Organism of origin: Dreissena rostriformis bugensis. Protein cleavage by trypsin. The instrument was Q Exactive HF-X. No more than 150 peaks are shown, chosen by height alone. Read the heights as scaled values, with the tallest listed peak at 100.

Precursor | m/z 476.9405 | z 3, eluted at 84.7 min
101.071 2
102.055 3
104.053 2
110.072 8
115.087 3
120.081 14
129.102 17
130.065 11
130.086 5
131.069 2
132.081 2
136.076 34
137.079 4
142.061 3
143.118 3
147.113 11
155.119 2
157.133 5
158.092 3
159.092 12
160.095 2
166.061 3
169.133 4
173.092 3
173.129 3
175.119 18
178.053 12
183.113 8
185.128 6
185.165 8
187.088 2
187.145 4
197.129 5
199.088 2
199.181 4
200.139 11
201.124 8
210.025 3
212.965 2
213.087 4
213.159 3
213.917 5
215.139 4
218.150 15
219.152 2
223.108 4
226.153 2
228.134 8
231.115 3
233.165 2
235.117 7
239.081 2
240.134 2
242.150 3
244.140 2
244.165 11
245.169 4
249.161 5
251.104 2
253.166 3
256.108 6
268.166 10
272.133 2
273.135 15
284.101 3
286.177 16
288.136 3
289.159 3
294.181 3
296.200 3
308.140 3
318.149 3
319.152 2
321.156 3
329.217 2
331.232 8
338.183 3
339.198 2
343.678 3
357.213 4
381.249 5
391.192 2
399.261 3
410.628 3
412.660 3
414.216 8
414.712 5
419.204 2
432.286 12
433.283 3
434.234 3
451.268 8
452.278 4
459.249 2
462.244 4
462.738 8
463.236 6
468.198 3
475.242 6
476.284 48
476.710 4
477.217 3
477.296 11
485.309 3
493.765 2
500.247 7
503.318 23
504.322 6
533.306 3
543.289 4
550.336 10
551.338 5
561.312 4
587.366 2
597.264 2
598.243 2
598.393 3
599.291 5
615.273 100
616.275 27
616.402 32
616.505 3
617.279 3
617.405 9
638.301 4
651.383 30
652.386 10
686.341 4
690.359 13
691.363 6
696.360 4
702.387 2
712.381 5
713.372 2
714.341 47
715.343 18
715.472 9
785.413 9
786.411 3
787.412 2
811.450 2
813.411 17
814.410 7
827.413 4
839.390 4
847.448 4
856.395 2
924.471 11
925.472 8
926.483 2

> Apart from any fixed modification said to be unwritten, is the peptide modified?
No, there is none to report.

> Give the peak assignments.
147.113 → y1 +K
218.150 → y2 +A
331.232 → y3 +L
432.286 → y4 +T
503.318 → y5 +A
616.402 → y6 +L
715.472 → y7 +V
500.247 → b4
615.273 → b5 +D
308.140 → b5²⁺
714.341 → b6 +V
813.411 → b7 +V
129.102 → y1-H2O
130.086 → y1-NH3
200.139 → y2-H2O
201.124 → y2-NH3
485.309 → y5-H2O
598.393 → y6-H2O
399.261 → y8-NH3²⁺
253.166 → b2-NH3
597.264 → b5-H2O
598.243 → b5-NH3
686.341 → a6
785.413 → a7
268.166 → int. LAT-H2O
286.177 → int. LAT
357.213 → int. ATLA
219.152 → y2+i
504.322 → y5+i
616.275 → b5+i
617.279 → b5+2i
617.405 → y6+i
715.343 → b6+i
786.411 → a7+i
787.412 → a7+2i
814.410 → b7+i

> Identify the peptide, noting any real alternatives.
IRDDDVVLATLAK
How sure: near certain, 99%
Lower-ranked matches: nothing close